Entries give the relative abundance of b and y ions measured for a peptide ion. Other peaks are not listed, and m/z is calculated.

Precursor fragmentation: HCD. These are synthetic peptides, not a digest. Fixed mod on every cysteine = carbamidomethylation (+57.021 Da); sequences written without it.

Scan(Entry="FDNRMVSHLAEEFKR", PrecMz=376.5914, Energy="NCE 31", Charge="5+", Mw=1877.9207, peak_list=[
    (152.111,2,"y2++"),
    (175.119,83,"y1"),
    (225.645,100,"y3++"),
    (263.103,8,"b2"),
    (267.127,3,"b4++"),
    (290.166,4,"y4++"),
    (303.214,97,"y2"),
    (343.854,32,"y8+++"),
    (354.687,13,"y5++"),
    (372.865,13,"y9+++"),
    (390.206,52,"y6++"),
    (405.888,2,"y10+++"),
    (446.748,33,"y7++"),
    (449.568,2,"y11+++"),
    (450.282,56,"y3"),
    (494.227,9,"b8++"),
    (515.277,28,"y8++"),
    (533.247,2,"b4"),
    (539.616,2,"y13+++"),
    (550.769,3,"b9++"),
    (558.793,18,"y9++"),
    (579.325,39,"y4"),
    (586.287,3,"b10++"),
    (608.328,3,"y10++"),
    (708.367,35,"y5"),
    (763.356,3,"b6"),
    (779.405,56,"y6"),
    (850.388,5,"b7"),
    (892.489,25,"y7"),
    (987.447,2,"b8")
])

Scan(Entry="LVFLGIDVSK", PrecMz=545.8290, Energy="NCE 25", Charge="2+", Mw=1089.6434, peak_list=[
    (147.113,10,"y1"),
    (213.160,75,"b2"),
    (234.145,3,"y2"),
    (333.213,3,"y3"),
    (360.228,29,"b3"),
    (439.753,24,"y8++"),
    (448.240,4,"y4"),
    (473.312,7,"b4"),
    (561.324,6,"y5"),
    (618.346,66,"y6"),
    (731.430,26,"y7"),
    (878.498,100,"y8"),
    (977.567,4,"y9")
])

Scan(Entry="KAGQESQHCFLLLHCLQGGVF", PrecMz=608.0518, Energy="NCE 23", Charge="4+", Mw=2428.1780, peak_list=[
    (166.086,62,"y1"),
    (265.155,4,"y2"),
    (433.709,1,"b8++"),
    (513.725,4,"b9++"),
    (587.259,3,"b10++"),
    (603.956,4,"b15+++"),
    (641.650,5,"b16+++"),
    (643.801,3,"b11++"),
    (684.336,18,"b17+++"),
    (700.343,4,"b12++"),
    (703.344,14,"b18+++"),
    (722.351,100,"b19+++"),
    (729.353,2,"b7"),
    (755.374,12,"b20+++"),
    (756.885,3,"b13++"),
    (905.430,2,"b15++"),
    (961.972,9,"b16++"),
    (1026.001,4,"b17++"),
    (1054.512,2,"b18++"),
    (1083.023,36,"b19++"),
    (1115.530,1,"y19++")
])

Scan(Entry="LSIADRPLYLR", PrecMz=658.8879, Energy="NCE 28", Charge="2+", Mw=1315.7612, peak_list=[
    (175.119,32,"y1"),
    (201.123,7,"b2"),
    (288.203,2,"y2"),
    (409.256,100,"y6++"),
    (500.271,2,"b5"),
    (602.346,3,"y10++"),
    (656.373,13,"b6"),
    (661.403,20,"y5"),
    (866.509,2,"b8"),
    (1029.573,10,"b9"),
    (1142.657,23,"b10")
])

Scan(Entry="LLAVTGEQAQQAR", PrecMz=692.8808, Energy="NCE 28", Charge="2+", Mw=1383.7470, peak_list=[
    (175.119,8,"y1"),
    (227.175,75,"b2"),
    (246.156,10,"y2"),
    (298.213,100,"b3"),
    (351.188,1,"y6++"),
    (374.215,13,"y3"),
    (397.281,15,"b4"),
    (415.709,1,"y7++"),
    (444.220,1,"y8++"),
    (494.744,19,"y9++"),
    (498.329,7,"b5"),
    (502.273,14,"y4"),
    (544.278,9,"y10++"),
    (555.350,2,"b6"),
    (573.310,18,"y5"),
    (579.797,8,"y11++"),
    (636.339,2,"y12++"),
    (701.369,17,"y6"),
    (812.451,1,"b8"),
    (830.411,9,"y7"),
    (883.488,1,"b9"),
    (887.433,49,"y8"),
    (988.481,76,"y9"),
    (1011.547,1,"b10"),
    (1087.549,18,"y10"),
    (1139.605,1,"b11"),
    (1158.586,26,"y11"),
    (1210.643,1,"b12"),
    (1271.670,1,"y12")
])

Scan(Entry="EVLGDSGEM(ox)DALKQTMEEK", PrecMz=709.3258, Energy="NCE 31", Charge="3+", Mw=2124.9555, peak_list=[
    (147.113,36,"y1"),
    (229.118,47,"b2"),
    (276.155,16,"y2"),
    (342.202,5,"b3"),
    (405.198,8,"y3"),
    (536.238,5,"y4"),
    (539.284,7,"y9++"),
    (670.315,16,"y11++"),
    (734.837,8,"y12++"),
    (763.347,27,"y13++"),
    (765.345,11,"y6"),
    (806.863,50,"y14++"),
    (861.390,28,"b16++"),
    (892.888,100,"y16++"),
    (949.430,81,"y17++"),
    (1006.524,11,"y8"),
    (1077.561,12,"y9"),
    (1192.588,9,"y10"),
    (1339.623,6,"y11")
])

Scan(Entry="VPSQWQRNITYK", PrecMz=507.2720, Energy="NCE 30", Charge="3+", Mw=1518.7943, peak_list=[
    (147.113,23,"y1"),
    (197.128,11,"b2"),
    (310.176,13,"y2"),
    (411.224,8,"y3"),
    (412.219,1,"b4"),
    (498.754,14,"b8++"),
    (554.799,12,"y8++"),
    (555.296,10,"b9++"),
    (618.828,17,"y9++"),
    (662.344,76,"y10++"),
    (710.870,100,"y11++"),
    (1108.590,2,"y8")
])